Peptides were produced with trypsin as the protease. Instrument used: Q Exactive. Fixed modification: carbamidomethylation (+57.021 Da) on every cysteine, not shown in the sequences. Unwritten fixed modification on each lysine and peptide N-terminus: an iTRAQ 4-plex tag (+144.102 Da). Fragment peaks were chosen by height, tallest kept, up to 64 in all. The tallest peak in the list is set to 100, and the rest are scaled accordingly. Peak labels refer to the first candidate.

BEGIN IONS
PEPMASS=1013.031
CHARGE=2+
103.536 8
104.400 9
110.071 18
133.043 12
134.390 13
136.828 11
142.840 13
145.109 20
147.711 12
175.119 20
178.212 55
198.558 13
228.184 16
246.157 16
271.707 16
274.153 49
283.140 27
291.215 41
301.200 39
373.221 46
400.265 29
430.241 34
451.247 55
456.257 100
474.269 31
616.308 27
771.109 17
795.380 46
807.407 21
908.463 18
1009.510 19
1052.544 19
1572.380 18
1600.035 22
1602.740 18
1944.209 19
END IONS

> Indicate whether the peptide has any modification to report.
No reportable modification.

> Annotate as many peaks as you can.
b3-H2O (456.257) | y2 (451.247) | b1 (274.153) | b2 (373.221) | y5 (795.380) | y1 (291.215) | b3 (474.269) | int(PAN) (283.140) | cleaved tag (145.109) | y7 (1009.510) | y6 (908.463) | a1 (246.157) | imm C(cam) (133.043)

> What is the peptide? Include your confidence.
1. EVTFPANLTISQECK: 99%